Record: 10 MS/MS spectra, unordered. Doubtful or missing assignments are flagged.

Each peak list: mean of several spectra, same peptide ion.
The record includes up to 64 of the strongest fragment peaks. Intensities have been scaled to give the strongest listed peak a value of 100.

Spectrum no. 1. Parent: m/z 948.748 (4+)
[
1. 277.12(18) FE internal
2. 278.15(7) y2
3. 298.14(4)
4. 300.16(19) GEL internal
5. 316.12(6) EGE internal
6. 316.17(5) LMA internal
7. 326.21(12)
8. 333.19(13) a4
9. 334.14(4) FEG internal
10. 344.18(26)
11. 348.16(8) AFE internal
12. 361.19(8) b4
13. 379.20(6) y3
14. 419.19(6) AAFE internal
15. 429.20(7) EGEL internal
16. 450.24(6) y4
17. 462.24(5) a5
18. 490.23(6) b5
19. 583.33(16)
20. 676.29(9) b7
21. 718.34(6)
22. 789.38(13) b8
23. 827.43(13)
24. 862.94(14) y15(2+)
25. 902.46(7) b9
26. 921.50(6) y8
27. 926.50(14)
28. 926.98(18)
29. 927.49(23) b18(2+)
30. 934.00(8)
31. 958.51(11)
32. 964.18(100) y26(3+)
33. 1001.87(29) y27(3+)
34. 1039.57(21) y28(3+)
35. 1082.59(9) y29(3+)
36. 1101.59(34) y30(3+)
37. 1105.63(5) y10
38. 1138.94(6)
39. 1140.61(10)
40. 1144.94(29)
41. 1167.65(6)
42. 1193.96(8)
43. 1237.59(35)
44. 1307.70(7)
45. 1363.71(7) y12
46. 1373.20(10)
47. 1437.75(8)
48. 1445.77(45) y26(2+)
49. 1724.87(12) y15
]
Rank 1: AAAFEGELIPASQIDRLATLPTYEEAIARLMATMK, 0.90
Residues the ladder does not order: A1-F4, P10-A18, T19-L20, P21-Y23, A26-I27, A28-M31, M34-K35

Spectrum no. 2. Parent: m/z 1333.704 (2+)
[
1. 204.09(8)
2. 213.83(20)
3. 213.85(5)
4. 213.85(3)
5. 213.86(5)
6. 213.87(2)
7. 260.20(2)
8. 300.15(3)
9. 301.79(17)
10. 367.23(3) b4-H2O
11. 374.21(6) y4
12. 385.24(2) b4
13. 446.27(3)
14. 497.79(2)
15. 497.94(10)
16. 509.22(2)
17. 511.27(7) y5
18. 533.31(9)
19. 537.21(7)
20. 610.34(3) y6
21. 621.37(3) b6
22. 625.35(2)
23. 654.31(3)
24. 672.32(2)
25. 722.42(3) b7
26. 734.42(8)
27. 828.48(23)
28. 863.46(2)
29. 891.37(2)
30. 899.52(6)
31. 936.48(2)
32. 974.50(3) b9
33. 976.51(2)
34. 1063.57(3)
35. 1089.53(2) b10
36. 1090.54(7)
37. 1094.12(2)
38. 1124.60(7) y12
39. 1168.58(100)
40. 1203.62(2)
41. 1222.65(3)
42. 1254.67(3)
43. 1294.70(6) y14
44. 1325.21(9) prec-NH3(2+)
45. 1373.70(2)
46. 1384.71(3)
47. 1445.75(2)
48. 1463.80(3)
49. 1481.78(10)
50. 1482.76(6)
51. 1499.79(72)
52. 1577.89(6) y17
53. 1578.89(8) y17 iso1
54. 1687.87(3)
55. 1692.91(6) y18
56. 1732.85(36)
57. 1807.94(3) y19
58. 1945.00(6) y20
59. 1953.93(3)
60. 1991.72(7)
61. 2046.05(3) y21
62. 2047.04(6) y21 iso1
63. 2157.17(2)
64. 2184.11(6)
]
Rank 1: AIISVHTHDDLGLAVGN[+0.9840]SLAAVHAGAR, 0.90
Residues the ladder does not order: A1-S4, V5-H6, L11-L13, A14-V15, G16-A21, A24-R27

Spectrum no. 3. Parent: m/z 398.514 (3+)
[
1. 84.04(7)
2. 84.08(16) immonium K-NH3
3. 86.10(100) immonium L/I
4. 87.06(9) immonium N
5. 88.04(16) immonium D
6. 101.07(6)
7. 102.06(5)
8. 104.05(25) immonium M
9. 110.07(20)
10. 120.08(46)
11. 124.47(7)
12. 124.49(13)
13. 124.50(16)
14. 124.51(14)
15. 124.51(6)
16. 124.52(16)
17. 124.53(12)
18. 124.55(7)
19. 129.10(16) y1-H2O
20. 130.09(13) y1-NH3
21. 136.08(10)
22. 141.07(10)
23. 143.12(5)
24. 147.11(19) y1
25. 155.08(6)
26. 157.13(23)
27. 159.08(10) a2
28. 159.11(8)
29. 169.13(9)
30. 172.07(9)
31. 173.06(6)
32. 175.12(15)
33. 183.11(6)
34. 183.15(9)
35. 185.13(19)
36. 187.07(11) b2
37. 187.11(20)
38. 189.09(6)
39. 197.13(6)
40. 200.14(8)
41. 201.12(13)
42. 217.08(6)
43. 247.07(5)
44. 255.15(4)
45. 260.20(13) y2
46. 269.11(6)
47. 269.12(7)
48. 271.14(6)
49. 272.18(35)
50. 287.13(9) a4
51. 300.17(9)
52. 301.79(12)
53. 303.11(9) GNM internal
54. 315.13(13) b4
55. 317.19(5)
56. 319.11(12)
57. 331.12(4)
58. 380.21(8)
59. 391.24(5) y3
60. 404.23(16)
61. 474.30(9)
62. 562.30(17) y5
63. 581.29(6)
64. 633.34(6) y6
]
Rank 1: ADGAMDAGNMLK, 0.99
Residues the ladder does not order: A1-D2, G3-A4, M5-D6, G8-N9

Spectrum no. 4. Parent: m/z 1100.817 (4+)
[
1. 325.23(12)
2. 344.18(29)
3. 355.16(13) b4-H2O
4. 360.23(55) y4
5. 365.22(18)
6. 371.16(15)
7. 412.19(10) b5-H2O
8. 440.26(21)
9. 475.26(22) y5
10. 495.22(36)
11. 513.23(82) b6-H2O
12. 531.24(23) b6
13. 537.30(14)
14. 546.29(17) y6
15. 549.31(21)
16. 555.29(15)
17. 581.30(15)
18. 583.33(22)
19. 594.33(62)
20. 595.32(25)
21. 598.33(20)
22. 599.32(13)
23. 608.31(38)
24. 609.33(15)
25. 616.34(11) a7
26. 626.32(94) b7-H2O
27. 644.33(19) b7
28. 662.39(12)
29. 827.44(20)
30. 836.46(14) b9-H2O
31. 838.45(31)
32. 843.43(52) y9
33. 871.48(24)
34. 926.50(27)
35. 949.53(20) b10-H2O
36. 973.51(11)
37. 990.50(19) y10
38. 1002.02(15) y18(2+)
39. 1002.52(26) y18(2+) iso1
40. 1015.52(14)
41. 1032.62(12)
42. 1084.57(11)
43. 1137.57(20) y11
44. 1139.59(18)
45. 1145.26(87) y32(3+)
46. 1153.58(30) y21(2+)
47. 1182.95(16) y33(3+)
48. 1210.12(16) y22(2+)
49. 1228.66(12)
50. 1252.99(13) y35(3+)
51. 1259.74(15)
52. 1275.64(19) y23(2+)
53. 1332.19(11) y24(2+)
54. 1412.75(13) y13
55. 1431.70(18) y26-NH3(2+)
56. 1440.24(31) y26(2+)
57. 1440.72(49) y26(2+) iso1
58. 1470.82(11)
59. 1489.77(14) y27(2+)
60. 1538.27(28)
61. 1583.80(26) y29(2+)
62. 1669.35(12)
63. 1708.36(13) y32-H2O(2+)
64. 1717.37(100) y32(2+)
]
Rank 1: AATEGTIPLIPGISTVSELMLGMDYGLKEFKFFPAEAN[+0.9840]GGVK, 0.90
Residues the ladder does not order: A1-T6, P8-L9, P11-I13, S14-T15, S17-E18, G22-D24, Y25-E29, F30-K31, P34-E36, G39-K42

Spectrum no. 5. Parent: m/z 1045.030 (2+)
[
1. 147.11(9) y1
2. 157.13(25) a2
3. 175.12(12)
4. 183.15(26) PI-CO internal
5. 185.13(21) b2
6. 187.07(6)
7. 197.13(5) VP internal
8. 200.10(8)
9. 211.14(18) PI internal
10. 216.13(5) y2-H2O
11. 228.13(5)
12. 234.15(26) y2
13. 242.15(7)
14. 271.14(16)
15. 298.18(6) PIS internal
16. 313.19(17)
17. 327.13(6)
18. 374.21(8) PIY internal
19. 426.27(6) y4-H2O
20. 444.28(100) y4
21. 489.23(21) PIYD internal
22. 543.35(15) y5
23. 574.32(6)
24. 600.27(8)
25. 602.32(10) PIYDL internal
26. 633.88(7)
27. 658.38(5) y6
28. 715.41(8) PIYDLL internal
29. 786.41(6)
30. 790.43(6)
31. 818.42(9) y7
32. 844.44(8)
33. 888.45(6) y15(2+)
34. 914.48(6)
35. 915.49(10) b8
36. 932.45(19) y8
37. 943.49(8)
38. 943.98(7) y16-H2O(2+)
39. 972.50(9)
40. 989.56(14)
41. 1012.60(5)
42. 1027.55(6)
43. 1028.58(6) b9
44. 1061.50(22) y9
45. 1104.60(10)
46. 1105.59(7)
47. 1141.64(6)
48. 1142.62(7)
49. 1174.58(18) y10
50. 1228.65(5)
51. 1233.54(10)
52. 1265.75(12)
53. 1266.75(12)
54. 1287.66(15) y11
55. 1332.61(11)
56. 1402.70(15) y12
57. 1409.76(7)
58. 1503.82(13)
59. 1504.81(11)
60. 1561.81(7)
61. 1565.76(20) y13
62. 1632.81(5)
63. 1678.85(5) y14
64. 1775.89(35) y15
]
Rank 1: ALQ[+0.9840]PIYDLLENC[+57.0215]DVPISK, 0.99
Residues the ladder does not order: A1-L2, P15-I16

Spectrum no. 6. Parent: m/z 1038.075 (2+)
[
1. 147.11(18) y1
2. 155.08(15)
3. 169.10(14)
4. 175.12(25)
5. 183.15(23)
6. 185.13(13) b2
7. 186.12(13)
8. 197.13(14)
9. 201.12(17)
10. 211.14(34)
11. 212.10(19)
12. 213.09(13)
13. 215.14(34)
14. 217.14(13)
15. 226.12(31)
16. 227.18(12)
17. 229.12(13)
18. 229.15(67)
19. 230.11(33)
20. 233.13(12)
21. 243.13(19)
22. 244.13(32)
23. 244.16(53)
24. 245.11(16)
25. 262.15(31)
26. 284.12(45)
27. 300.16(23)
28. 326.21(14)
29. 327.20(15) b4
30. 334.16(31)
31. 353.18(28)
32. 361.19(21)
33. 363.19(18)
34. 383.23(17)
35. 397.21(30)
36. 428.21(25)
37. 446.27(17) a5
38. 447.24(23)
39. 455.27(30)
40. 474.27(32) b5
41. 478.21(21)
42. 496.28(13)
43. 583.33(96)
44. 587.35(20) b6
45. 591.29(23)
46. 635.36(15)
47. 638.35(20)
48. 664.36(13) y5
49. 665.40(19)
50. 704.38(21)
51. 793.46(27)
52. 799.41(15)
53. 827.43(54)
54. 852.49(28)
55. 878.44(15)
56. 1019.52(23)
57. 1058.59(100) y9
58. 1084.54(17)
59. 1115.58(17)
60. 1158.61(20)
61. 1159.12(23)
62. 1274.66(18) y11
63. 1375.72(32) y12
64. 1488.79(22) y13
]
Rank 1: ALAAFIITSEPPSLFEQLK, 0.99
Residues the ladder does not order: A1-L2, S9-E10, P11-L14, F15-L18

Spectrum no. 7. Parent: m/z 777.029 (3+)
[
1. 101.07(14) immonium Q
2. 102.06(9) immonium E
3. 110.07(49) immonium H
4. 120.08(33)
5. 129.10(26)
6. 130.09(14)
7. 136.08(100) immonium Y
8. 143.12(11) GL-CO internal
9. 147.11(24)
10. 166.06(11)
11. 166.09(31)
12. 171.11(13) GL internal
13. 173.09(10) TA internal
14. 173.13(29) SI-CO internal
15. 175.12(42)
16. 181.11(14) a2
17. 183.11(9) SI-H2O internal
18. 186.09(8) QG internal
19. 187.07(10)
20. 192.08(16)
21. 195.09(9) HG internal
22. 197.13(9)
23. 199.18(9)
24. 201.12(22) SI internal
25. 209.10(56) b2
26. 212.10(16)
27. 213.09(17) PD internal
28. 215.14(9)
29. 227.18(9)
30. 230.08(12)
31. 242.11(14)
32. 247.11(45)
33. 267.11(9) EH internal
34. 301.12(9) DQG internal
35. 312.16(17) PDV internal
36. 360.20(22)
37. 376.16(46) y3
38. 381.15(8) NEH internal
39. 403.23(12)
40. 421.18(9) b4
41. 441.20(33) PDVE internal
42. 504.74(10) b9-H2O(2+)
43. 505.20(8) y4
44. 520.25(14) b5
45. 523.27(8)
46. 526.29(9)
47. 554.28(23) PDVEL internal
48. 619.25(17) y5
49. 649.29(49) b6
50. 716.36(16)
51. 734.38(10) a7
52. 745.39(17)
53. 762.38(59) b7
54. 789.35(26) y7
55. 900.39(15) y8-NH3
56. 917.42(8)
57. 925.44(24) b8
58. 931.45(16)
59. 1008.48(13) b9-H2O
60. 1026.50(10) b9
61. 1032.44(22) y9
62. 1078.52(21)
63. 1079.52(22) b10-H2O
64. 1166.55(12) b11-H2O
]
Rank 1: AHPDVELYTASIDQGLNEHGY, 0.99
Residues the ladder does not order: A1-H2, P3-D4, A10-I12, D13-Q14, G15-L16, H19-Y21

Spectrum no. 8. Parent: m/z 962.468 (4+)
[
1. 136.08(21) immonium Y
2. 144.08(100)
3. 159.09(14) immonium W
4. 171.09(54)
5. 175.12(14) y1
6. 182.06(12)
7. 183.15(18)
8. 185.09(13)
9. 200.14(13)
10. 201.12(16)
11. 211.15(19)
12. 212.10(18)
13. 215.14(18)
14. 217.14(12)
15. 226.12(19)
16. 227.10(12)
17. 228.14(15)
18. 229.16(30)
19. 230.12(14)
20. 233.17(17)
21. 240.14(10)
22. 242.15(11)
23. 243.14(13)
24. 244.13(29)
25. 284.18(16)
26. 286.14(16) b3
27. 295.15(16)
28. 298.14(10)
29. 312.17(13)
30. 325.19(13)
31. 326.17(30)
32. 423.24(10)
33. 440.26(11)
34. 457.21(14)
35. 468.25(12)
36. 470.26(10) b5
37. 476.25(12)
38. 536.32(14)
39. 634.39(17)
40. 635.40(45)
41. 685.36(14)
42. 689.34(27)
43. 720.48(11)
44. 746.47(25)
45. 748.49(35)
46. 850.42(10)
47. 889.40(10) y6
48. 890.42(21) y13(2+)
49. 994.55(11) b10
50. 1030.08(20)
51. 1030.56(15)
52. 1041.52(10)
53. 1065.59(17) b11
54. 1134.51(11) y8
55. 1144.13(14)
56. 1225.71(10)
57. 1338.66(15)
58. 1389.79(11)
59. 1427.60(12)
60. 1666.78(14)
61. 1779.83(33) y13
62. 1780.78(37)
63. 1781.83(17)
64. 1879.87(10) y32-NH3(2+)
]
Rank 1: ADVLAKPAVEAVEN[+0.9840]GDIQFVPKQYENMYFSWMR, 0.75; else ADVLAKPAVEAVENGDIQFVPKQYEN[+0.9840]MYFSWMR, 0.15
The peaks do not settle the modification site.

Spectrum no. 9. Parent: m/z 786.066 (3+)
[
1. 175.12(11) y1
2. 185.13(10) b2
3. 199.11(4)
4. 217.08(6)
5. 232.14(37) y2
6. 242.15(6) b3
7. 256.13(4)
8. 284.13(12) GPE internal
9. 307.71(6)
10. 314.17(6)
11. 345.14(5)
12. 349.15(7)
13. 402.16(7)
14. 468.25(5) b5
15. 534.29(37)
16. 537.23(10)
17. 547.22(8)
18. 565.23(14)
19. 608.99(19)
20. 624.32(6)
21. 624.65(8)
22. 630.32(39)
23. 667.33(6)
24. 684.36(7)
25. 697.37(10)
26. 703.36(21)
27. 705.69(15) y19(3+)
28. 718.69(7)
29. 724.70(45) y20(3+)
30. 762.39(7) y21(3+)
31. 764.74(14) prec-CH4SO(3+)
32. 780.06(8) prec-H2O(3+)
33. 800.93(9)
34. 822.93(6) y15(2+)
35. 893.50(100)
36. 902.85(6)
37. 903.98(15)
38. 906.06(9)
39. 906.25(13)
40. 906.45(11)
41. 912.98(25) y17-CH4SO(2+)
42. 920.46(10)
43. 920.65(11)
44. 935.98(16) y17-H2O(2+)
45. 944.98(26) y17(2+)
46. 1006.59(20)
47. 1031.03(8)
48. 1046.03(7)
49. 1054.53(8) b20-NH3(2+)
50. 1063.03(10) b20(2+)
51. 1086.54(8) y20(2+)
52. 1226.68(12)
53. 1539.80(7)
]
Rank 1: ALGPEPM[+15.9949]AAAYVQPSRRPTDGR, 0.90
Residues the ladder does not order: P4-E5, P6-M7, A8-D20

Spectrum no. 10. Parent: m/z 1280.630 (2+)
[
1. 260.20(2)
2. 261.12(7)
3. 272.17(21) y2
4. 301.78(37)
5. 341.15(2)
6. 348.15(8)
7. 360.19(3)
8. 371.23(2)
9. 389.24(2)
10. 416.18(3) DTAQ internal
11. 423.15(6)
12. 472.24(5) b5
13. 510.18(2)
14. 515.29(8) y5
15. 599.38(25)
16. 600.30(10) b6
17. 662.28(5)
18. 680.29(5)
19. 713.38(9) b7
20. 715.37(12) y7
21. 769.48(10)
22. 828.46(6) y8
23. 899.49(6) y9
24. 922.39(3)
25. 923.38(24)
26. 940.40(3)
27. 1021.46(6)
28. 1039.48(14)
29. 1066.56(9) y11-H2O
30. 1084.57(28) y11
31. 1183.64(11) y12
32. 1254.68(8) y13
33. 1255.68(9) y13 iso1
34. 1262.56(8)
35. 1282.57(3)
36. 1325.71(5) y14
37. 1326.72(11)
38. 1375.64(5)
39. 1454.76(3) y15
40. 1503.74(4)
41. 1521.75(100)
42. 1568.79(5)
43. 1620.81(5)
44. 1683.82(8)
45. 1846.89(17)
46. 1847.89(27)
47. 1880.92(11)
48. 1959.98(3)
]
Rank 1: AIDTAQIYDN[+0.9840]EAAVGQAIAESGVPR, 0.98
Residues the ladder does not order: A1-A5, Y8-N10, G15-Q16, A19-E20, S21-V23, P24-R25

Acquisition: The biological source of the sample is Escherichia coli. For these spectra the fragmentation method was HCD.